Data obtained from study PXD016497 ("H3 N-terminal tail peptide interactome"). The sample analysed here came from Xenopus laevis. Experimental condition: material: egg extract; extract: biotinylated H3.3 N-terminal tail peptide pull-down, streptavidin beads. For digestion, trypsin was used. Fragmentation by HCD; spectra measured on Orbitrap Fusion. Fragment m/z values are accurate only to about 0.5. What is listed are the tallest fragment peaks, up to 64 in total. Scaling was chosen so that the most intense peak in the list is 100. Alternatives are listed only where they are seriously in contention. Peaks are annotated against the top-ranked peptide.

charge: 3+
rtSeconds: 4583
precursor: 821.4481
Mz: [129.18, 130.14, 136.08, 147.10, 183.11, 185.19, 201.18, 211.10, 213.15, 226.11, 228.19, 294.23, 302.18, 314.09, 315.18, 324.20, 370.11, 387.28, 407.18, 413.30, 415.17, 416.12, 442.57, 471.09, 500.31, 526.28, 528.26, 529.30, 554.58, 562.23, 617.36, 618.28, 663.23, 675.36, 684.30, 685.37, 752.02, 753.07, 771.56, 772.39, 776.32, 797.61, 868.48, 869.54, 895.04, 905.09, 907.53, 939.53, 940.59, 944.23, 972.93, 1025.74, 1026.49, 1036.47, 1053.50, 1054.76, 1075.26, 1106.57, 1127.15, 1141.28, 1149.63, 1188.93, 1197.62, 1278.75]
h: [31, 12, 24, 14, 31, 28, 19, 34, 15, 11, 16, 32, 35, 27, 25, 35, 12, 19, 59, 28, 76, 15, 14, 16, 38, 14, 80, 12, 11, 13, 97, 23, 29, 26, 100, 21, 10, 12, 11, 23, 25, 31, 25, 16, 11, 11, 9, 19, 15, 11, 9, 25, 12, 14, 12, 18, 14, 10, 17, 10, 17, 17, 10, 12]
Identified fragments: y(1)+ at 147.10, y(5)+ at 500.31, y(6)++ at 294.23, y(7)+ at 684.30, y(9)+ at 868.48, y(10)+ at 939.53, y(11)+ at 1053.50, y(20)++ at 1025.74, y(21)++ at 1075.26, b(3)+ at 314.09, b(4)+ at 413.30, b(5)+ at 526.28, y(1)-H2O+ at 129.18, y(11)-NH3+ at 1036.47, b(2)-H2O+ at 183.11, b(2)+ or y(2)-NH3+ at 201.18, b(12)-H2O+ or y(13)-NH3+ at 1278.75, y(7)+ isotope at 685.37, y(9)+ isotope at 869.54
Best candidate: EAIVILCKPEAELNAAIPSANPAK
Confidence: almost certain, 99%
Molecular formula: C109H184N28O34S; Monoisotopic mass: 2461.3250 Da; Error: -1.0 ppm; Explained intensity: 32%; Neutral mass: 2461.322 Da; Stretches of unproven order: E1-I3, L6-L13, A16-I17, A20-A23